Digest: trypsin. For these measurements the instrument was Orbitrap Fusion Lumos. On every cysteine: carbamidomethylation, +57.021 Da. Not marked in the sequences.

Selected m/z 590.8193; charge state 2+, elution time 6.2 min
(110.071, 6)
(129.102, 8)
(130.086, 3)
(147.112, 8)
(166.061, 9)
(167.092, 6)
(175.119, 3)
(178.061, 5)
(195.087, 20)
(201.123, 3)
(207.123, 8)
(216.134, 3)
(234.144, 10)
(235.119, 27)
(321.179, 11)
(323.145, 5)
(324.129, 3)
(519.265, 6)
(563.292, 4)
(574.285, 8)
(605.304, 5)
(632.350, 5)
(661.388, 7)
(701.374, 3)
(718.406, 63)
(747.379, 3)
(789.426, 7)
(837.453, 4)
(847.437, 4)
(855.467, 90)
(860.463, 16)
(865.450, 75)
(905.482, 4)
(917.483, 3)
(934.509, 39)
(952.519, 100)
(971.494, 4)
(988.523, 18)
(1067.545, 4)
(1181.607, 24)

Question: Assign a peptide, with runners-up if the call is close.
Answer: LDPHGGGLLSSK
Estimated confidence: 99%

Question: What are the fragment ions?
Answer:
| m/z | ion |
|---|---|
| 110.071 | H immonium |
| 129.102 | y1-H2O |
| 130.086 | y1-NH3 |
| 147.112 | y1 |
| 167.092 | internal HG-CO |
| 195.087 | internal HG |
| 201.123 | a2 |
| 207.123 | internal PH-CO |
| 216.134 | y2-H2O |
| 234.144 | y2 |
| 235.119 | internal PH |
| 321.179 | y3 |
| 519.265 | internal PHGGGL |
| 661.388 | y7 |
| 718.406 | y8 |
| 747.379 | b8 |
| 837.453 | y9-H2O |
| 855.467 | y9 |
| 860.463 | b9 |
| 934.509 | y10-H2O |
| 952.519 | y10 |
| 1067.545 | y11 |

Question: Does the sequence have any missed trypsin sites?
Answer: No.

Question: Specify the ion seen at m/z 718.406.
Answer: At m/z 718.406: y8, corresponding to the last 8 residues (GGGLLSSK), charge 1+.

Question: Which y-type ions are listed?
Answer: y1, y2, y3, y7, y8, y9, y10 and y11.

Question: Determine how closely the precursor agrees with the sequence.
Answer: Compared with the calculated m/z (590.8197), the error amounts to -0.6 ppm.